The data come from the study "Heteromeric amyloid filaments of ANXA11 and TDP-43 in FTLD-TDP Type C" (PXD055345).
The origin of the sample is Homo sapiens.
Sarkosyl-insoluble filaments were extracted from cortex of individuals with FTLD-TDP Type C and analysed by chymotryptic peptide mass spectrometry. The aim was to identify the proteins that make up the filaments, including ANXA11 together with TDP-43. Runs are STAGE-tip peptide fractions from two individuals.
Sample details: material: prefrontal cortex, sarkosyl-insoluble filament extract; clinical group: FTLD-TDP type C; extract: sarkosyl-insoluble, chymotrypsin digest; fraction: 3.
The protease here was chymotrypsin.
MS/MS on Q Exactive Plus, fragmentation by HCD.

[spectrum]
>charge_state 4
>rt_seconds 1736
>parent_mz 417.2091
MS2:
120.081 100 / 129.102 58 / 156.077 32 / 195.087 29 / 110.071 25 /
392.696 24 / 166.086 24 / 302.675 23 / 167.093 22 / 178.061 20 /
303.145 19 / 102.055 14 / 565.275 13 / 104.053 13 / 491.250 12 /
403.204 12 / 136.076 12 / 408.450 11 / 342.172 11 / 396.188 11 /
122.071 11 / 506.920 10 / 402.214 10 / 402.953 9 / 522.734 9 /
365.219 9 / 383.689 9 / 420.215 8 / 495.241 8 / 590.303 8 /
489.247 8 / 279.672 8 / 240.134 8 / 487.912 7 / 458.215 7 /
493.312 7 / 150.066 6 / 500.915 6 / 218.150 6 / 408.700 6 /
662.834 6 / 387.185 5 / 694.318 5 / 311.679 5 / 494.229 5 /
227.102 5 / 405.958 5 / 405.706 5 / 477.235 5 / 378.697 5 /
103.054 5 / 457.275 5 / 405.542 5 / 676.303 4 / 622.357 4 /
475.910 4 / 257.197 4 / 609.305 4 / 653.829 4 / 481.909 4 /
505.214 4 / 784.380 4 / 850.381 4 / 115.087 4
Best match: GHGRFQTMEEKKAF [confident]
PTMs: none
Precursor error: -1.2 ppm
Intensity explained: 54%
Bonds covered: 11 of 13
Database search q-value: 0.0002
Measured neutral mass: 1664.807 Da
Marked peaks: 120.081 -> F immonium; 195.087 -> b2+; 110.071 -> H immonium; 392.696 -> b7++; 166.086 -> y1+; 302.675 -> y5-H2O++; 167.093 -> a2+; 102.055 -> E immonium; 104.053 -> M immonium; 491.250 -> y12+++; 403.204 -> y13++++ 13C; 342.172 -> b6++; 402.953 -> y13++++; 522.734 -> b9++; 365.219 -> y3+; 383.689 -> b7-H2O++; 420.215 -> y10+++; 458.215 -> b8++; 493.312 -> y4+; 500.915 -> b13+++; 387.185 -> int. EEK; 311.679 -> y5++; 477.235 -> b12+++; 457.275 -> int. EKKA; 622.357 -> y5+; 257.197 -> int. KK; 784.380 -> b7+